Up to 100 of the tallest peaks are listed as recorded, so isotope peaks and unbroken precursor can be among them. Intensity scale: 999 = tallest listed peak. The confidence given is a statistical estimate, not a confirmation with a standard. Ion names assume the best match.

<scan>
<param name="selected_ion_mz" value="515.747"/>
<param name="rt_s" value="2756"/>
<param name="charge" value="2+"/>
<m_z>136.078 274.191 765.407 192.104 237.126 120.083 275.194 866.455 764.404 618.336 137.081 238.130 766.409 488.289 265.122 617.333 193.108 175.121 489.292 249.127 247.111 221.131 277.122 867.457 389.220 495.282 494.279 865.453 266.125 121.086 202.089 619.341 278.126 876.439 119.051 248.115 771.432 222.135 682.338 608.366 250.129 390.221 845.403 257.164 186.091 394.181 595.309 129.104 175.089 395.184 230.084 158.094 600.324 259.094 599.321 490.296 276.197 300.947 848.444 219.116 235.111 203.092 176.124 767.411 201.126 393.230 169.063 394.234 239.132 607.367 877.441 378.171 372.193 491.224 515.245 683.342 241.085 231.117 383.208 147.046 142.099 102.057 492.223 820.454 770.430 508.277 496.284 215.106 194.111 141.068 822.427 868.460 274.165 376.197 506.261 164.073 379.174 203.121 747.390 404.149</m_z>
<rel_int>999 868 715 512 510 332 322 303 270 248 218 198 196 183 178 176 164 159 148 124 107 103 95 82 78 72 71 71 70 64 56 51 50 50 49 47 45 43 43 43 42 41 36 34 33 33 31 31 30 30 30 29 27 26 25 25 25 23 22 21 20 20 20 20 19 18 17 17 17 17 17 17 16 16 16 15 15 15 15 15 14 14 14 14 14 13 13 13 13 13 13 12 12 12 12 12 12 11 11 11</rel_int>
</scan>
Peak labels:
120.083: imm(F)
121.086: imm(F) 13C
136.078: imm(Y)
137.081: imm(Y) 13C
158.094: a2
169.063: b2-NH3
175.121: y1
176.124: y1 13C
186.091: b2
508.277: y3
595.309: y4
682.338: y5
683.342: y5 13C
845.403: y6
Likeliest peptide: ANYSSFWR
Match confidence: 0.98
Modifications: none
Elemental formula: C48H63N13O13
Source protein: Iron chaperone (RAK27_13190, A0AAW9K781)
Residues: 115-122
Protein's organism: Carnobacterium maltaromaticum
Order not shown by the fragments: A1-N2, F6-W7
Probably co-isolated: YTFEVDVR (2+), giving b2 265.122, y2 274.191, y3 389.220, y4 488.289, y5 617.333, y6 764.404, y7 865.453

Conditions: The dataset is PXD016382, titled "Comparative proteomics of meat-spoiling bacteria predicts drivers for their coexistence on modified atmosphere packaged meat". Sample details: material: bacterial cells; medium: meat simulation medium; time: exponential growth phase. Enzymatic digestion was performed using trypsin. The spectra come from Q Exactive HF-X, and fragmentation was by HCD.